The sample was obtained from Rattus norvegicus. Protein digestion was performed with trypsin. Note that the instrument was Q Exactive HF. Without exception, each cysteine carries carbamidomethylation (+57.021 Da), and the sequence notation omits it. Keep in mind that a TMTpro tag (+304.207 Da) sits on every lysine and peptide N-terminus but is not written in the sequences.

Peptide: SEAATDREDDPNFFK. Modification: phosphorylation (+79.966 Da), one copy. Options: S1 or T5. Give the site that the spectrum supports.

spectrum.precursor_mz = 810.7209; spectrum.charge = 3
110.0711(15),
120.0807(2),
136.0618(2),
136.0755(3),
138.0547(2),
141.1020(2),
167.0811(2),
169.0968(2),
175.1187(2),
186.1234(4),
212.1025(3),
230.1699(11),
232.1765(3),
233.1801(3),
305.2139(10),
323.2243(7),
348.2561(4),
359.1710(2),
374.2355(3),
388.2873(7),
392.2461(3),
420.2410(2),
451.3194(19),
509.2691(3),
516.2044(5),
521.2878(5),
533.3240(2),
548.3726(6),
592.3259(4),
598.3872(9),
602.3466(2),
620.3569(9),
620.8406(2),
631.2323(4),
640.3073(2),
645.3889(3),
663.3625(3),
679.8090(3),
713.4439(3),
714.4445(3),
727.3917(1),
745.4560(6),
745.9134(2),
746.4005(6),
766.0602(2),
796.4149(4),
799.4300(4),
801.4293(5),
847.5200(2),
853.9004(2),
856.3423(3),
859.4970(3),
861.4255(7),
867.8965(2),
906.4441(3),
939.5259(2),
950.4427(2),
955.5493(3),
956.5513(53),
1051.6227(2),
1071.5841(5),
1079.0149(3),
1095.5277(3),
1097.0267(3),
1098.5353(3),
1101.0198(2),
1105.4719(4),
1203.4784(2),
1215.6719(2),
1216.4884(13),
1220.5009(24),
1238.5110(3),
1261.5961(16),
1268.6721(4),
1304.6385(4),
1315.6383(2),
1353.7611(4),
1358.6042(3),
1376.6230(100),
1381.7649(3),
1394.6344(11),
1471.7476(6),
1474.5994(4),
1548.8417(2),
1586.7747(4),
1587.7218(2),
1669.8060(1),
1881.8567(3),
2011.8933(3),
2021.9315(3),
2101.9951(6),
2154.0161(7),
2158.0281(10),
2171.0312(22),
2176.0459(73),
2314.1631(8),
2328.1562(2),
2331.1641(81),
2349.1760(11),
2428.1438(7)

Looking at b(1)+ at 392.2461, b(2)+ at 521.2878 and b(3)+ at 592.3259, the match is with T5, not with S1. Site: T5. Peptide: SEAAT[+79.9663]DREDDPNFFK.

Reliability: 99%
Marked peaks: 451.32 y(1)+, 598.39 y(2)+, 745.46 y(3)+, 859.50 y(4)+, 956.55 y(5)+, 1071.58 y(6)+, 1315.64 y(8)+, 1471.75 y(9)+, 1586.77 y(10)+, 392.25 b(1)+, 521.29 b(2)+, 592.33 b(3)+, 663.36 b(4)+, 1474.60 b(10)+, 939.53 y(5)-NH3+, 1669.81 y(11)-H3PO4+, 906.44 y(13)-H3PO4++, 746.40 b(5)-H3PO4+, 861.43 b(6)-H3PO4+, 509.27 b(7)-H3PO4++, 1261.60 b(9)-H3PO4+, 1376.62 b(10)-H3PO4+, 1587.72 b(12)-H3PO4+, 867.90 b(13)-H3PO4++, 1881.86 b(14)-H3PO4+, 359.17 internal PNF, 516.20 internal DRED, 120.08 imm. F, 305.21 tag ion